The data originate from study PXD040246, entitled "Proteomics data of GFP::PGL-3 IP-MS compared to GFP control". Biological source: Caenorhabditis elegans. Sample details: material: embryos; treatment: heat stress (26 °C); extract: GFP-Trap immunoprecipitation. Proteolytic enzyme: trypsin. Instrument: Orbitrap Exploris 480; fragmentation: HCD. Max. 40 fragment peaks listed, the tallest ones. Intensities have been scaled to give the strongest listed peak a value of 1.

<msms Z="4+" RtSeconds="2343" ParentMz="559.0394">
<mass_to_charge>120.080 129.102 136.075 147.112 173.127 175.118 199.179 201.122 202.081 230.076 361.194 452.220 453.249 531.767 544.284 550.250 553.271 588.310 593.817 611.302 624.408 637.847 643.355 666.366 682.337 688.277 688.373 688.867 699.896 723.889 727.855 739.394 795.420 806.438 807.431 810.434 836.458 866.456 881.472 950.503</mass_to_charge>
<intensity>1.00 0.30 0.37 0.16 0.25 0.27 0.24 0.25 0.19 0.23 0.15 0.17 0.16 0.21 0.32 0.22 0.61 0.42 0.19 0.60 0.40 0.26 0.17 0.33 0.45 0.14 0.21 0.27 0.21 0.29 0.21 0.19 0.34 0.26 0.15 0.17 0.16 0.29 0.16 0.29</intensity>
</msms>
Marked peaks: 175.118 y1 +R, 452.220 y3 +NY, 553.271 y4 +T, 836.458 y7 +GII, 950.503 y8 +N, 544.284 y9^2 +H, 593.817 y10^2 +V, 643.355 y11^2 +V, 699.896 y12^2 +L, 202.081 b2 +SN, 727.855 b13^2, 230.076 internal ND, 120.080 imm F, 136.075 imm Y
ID: SNDKNEFLVVHNGIITNYR - near certain
PTMs: none
Theoretical neutral mass: 2232.1287 Da
Matched intensity: 39%
Bonds covered: 11 of 18
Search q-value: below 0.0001
From protein: glutamine--fructose-6-phosphate transaminase (isomerizing) (gfat-1, Q19130)
Location: 111-129
Protein's organism: Caenorhabditis elegans
Observed mass: 2232.128 Da